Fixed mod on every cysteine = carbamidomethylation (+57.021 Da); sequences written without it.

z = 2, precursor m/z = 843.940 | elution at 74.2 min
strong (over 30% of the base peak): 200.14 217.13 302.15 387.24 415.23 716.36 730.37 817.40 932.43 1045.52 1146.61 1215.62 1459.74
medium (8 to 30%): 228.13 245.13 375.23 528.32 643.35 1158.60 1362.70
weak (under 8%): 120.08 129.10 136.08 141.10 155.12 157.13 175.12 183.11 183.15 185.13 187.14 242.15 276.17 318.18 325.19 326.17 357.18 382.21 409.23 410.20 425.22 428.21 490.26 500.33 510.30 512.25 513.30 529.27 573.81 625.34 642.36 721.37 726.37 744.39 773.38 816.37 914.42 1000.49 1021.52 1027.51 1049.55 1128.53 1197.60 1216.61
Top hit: NIPFGIIDTPEDVTR (confident, 99%)
Calculated mass: 1685.8625 Da
Bond coverage: 12 of 14
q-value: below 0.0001
Protein match: Fumarylacetoacetase (SMACR_03257, A0A8S9A425)
Location: 18-32
Protein's organism: Sordaria macrospora
Cleavage: one end was not made by the enzyme
Stretches of unproven order: N1-I2, P10-E11
Fragment annotation: Imm-F 120.08 | y1+ 175.12 | a2+ 200.14 | int PF-CO 217.13 | b2+ 228.13 | int PF 245.13 | y2+ 276.17 | int PFG 302.15 | int FGI 318.18 | b3+ 325.19 | y3+ 375.23 | int IPFG 415.23 | y4+ 490.26 | b5-NH3+ 512.25 | int PFGII 528.32 | b5+ 529.27 | b6-NH3+ 625.34 | b6+ 642.36 | int PFGIID 643.35 | y6+ 716.36 | y13-H2O++ 721.37 | y13++ 730.37 | y7+ 817.40 | y8-H2O+ 914.42 | y8+ 932.43 | y9-H2O+ 1027.51 | y9+ 1045.52 | y10+ 1158.60 | y11+ 1215.62 | y12+ 1362.70 | y13+ 1459.74

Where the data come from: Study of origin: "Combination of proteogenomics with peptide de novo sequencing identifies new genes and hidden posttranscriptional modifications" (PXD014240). Sample from Sordaria macrospora. Sample conditions: strain: R19027 (wild type); genotype: wild type; genome: PRJNA391581; material: mycelium; time: 7 days; medium: BMM liquid medium; method: trypsin digestion, pH 8. The peptides come from proteins digested with trypsin.